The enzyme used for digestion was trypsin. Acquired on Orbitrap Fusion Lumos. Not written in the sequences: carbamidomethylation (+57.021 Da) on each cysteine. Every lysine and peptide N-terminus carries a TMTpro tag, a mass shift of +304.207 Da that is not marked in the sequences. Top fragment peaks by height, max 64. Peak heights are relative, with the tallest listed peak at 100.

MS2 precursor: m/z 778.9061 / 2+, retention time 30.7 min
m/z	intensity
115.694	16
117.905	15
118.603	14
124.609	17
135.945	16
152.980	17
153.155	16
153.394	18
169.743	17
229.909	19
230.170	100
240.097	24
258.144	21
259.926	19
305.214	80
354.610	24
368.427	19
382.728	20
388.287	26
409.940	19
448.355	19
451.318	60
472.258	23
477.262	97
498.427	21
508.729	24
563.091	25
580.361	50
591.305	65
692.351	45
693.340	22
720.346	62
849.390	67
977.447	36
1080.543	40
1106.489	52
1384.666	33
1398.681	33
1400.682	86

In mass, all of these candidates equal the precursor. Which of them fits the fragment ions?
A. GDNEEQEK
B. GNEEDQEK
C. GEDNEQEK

Result: A, GDNEEQEK.

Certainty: secure
Annotated peaks:
477.262	b2
305.214	intact tag
849.390	b5
591.305	b3
720.346	b4
451.318	y1
1106.489	b7
580.361	y2
692.351	a4
1080.543	y6
977.447	b6